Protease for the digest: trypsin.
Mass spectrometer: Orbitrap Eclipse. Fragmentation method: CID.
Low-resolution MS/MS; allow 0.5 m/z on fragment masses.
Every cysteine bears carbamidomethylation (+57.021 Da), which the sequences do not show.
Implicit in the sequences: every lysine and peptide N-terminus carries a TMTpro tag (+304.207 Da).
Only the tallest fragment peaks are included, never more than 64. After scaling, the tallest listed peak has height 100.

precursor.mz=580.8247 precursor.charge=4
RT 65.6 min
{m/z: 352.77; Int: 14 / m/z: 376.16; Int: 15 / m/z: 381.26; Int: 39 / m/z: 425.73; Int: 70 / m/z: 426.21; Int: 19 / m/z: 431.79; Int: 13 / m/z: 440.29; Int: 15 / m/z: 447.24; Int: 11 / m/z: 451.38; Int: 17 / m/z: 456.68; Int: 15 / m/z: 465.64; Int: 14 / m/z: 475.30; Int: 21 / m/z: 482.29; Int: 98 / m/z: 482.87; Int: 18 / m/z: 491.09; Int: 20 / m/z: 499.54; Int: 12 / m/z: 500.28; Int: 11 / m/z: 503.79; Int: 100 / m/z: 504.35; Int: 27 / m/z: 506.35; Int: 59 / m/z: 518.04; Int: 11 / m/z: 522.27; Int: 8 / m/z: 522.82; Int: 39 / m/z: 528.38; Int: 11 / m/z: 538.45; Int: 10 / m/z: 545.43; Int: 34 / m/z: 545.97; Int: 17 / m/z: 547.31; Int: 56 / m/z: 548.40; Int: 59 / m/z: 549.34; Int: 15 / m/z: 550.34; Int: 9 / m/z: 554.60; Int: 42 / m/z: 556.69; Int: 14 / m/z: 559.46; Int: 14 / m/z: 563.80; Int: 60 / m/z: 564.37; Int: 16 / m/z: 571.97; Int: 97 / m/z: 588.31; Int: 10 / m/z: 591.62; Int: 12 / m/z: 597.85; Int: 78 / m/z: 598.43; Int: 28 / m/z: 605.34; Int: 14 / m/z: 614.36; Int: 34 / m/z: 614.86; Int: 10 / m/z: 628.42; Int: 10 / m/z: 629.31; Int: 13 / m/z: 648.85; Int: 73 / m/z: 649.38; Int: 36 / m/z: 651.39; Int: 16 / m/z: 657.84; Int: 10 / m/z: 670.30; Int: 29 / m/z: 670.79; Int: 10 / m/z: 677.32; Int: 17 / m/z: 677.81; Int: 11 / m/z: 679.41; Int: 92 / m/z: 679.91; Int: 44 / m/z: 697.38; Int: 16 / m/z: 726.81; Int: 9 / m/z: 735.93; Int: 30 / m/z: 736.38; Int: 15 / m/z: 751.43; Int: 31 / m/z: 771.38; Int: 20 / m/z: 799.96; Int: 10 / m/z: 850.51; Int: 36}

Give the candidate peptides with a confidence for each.
DPAYVIYTSGSTGRPK
Probability: 99%
Alternative assignments: nothing close

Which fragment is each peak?
451.38,y1
547.31,y8²⁺
548.40,y2
549.34,y2 M+1
588.31,b3
597.85,y9²⁺
614.36,b8²⁺
657.84,b9²⁺
679.41,y10²⁺
735.93,y11²⁺
751.43,b4
850.51,b5

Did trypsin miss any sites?
Missed cleavages: none.

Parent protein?
Siderophore biosynthesis non-ribosomal peptide synthetase modules (KY5_3423, A0A291Q9R1), residues 1695 to 1710.